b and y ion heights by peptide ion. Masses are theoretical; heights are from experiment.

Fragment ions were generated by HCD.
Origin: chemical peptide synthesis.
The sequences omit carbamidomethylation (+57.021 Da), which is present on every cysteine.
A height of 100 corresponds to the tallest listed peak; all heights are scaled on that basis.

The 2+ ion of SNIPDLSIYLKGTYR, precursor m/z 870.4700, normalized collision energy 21
175.119, 0.9 = y1
202.082, 20.9 = b2
315.166, 14.4 = b3
412.219, 0.9 = b4
496.251, 9.0 = y4
527.246, 2.4 = b5
607.351, 3.5 = y10++
624.346, 3.3 = y5
640.330, 4.9 = b6
713.390, 100.0 = y12++
727.362, 1.4 = b7
737.430, 2.8 = y6
769.932, 10.8 = y13++
826.954, 1.1 = y14++
840.446, 1.3 = b8
900.494, 8.3 = y7
1003.509, 2.4 = b9
1013.578, 3.3 = y8
1100.610, 7.9 = y9
1116.594, 1.5 = b10
1213.694, 5.4 = y10
1244.688, 1.4 = b11
1328.721, 1.1 = y11
1425.774, 20.9 = y12

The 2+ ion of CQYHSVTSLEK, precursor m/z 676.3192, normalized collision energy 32
147.113, 98.8 = y1
276.155, 44.4 = y2
289.096, 100.0 = b2
450.743, 15.7 = y8++
452.160, 46.0 = b3
476.271, 13.2 = y4
577.319, 36.5 = y5
589.219, 20.7 = b4
763.420, 84.1 = y7
775.319, 12.1 = b6
876.367, 14.2 = b7
900.479, 77.8 = y8
1063.542, 77.6 = y9
1076.483, 12.5 = b9
1205.526, 32.4 = b10

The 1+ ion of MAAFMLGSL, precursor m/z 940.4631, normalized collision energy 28
203.085, 8.1 = b2
219.134, 16.7 = y2
274.122, 55.3 = b3
389.239, 22.5 = y4
421.190, 100.0 = b4
520.280, 27.7 = y5
552.231, 52.7 = b5
665.315, 28.1 = b6
809.368, 17.4 = b8

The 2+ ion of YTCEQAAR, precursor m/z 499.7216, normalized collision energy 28
175.119, 9.8 = y1
246.156, 7.2 = y2
265.118, 35.1 = b2
317.193, 12.3 = y3
367.666, 30.6 = y6++
418.190, 29.2 = y7++
445.252, 17.1 = y4
574.294, 28.1 = y5
734.325, 100.0 = y6
835.373, 38.5 = y7

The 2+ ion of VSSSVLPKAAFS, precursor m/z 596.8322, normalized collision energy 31
106.050, 6.2 = y1
187.108, 23.1 = b2
253.118, 15.9 = y2
274.140, 7.6 = b3
310.674, 2.1 = y6++
361.172, 11.4 = b4
367.216, 1.9 = y7++
395.193, 0.6 = y4
460.240, 6.1 = b5
523.287, 5.4 = y5
573.324, 3.6 = b6
620.340, 100.0 = y6
733.424, 44.2 = y7
832.493, 9.0 = y8
869.509, 2.4 = b9
919.525, 8.8 = y9
940.546, 10.9 = b10
1006.557, 15.7 = y10
1087.615, 0.6 = b11
1093.589, 8.7 = y11

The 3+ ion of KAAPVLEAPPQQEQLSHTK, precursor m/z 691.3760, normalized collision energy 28
147.113, 5.6 = y1
248.160, 4.5 = y2
271.176, 9.0 = b3
355.216, 5.0 = b7++
385.219, 2.7 = y3
390.734, 9.9 = b8++
439.261, 13.4 = b9++
467.298, 8.8 = b5
472.251, 7.5 = y4
580.382, 11.3 = b6
585.336, 5.8 = y5
598.307, 6.6 = y10++
615.846, 3.5 = b12++
646.833, 100.0 = y11++
680.367, 5.4 = b13++
682.352, 18.6 = y12++
709.424, 24.7 = b7
713.394, 10.4 = y6
746.873, 2.5 = y13++
780.461, 77.5 = b8
803.415, 4.0 = y14++
842.437, 14.1 = y7
844.454, 2.3 = b16++
877.514, 5.5 = b9
901.476, 9.0 = y16++
936.994, 2.6 = y17++
970.495, 18.1 = y8
972.513, 4.5 = y18++
1098.554, 5.3 = y9
1102.625, 7.0 = b11
1195.607, 26.1 = y10
1292.659, 18.9 = y11
1363.696, 3.5 = y12

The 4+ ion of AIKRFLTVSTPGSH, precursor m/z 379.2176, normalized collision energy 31
156.077, 100.0 = y1
185.128, 6.5 = b2
199.095, 36.2 = y4++
243.109, 14.5 = y2
293.135, 1.4 = y6++
300.130, 29.8 = y3
397.183, 53.1 = y4
415.766, 9.9 = b7++
465.300, 3.3 = b8++
508.816, 4.9 = b9++
729.477, 4.4 = b6
830.525, 2.0 = b7

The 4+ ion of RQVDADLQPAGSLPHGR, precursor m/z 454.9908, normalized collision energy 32
175.119, 5.6 = y1
232.140, 6.0 = y2
233.630, 6.8 = y4++
250.135, 0.9 = b4++
285.167, 2.6 = b2
290.172, 1.0 = y5++
297.831, 12.9 = y9+++
333.688, 0.7 = y6++
343.167, 1.0 = b6++
362.198, 4.2 = y7++
369.199, 4.9 = y3
384.235, 4.5 = b3
397.717, 7.3 = y8++
446.243, 30.3 = y9++
466.252, 47.6 = y4
499.262, 15.2 = b4
570.299, 7.6 = b5
579.336, 6.2 = y5
624.328, 3.5 = y12++
666.368, 5.6 = y6
685.326, 100.0 = b6
723.390, 29.1 = y7
794.427, 27.7 = y8
798.410, 18.8 = b7
891.480, 0.8 = y9
926.469, 5.8 = b8

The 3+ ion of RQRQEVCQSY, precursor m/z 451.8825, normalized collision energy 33
182.081, 77.5 = y1
269.113, 24.7 = y2
285.167, 8.8 = b2
349.688, 97.5 = b5++
399.222, 66.0 = b6++
479.238, 94.6 = b7++
543.267, 100.0 = b8++
586.783, 35.5 = b9++

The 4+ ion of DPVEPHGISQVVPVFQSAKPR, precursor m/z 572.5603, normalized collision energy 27
175.119, 2.1 = y1
213.087, 9.7 = b2
272.172, 3.8 = y2
279.672, 2.4 = y5++
312.155, 8.7 = b3
338.158, 2.0 = b6++
343.866, 10.9 = y9+++
366.669, 5.1 = b7++
400.267, 3.2 = y3
417.235, 7.9 = y7++
423.211, 2.5 = b8++
441.198, 6.6 = b4
466.727, 2.2 = b9++
471.304, 5.2 = y4
515.296, 100.0 = y9++
530.757, 14.0 = b10++
558.336, 8.6 = y5
564.830, 16.6 = y10++
580.291, 14.6 = b11++
583.997, 4.9 = y16+++
614.364, 6.6 = y11++
616.348, 15.7 = y17+++
629.825, 2.7 = b12++
659.362, 6.3 = y18+++
678.393, 2.6 = y12++
686.394, 7.2 = y6
692.385, 13.0 = y19+++
721.909, 7.3 = y13++
732.331, 2.3 = b7
778.451, 2.0 = y14++
806.962, 3.9 = y15++
833.463, 7.9 = y7
845.415, 2.1 = b8
924.018, 1.9 = y17++
1029.584, 17.9 = y9
1060.506, 5.1 = b10
1159.574, 7.1 = b11
1258.643, 3.2 = b12

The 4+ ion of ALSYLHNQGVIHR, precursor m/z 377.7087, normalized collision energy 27
156.593, 6.4 = y2++
175.119, 32.5 = y1
185.128, 24.1 = b2
213.135, 15.8 = y3++
262.669, 2.8 = y4++
272.160, 1.0 = b3
291.180, 3.2 = y5++
312.178, 50.2 = y2
320.842, 6.9 = y8+++
355.209, 0.8 = y6++
358.537, 8.1 = y9+++
412.230, 5.6 = y7++
412.891, 6.1 = y10+++
425.262, 100.0 = y3
441.902, 15.4 = y11+++
445.239, 1.2 = b12+++
464.238, 1.0 = b8++
480.760, 82.6 = y8++
492.749, 0.8 = b9++
524.330, 16.5 = y4
537.302, 59.8 = y9++
581.352, 36.9 = y5
618.833, 20.1 = y10++
662.349, 27.6 = y11++
667.354, 8.7 = b12++
709.410, 14.6 = y6
823.453, 41.8 = y7
960.512, 4.7 = y8
984.490, 1.1 = b9
1073.596, 0.5 = y9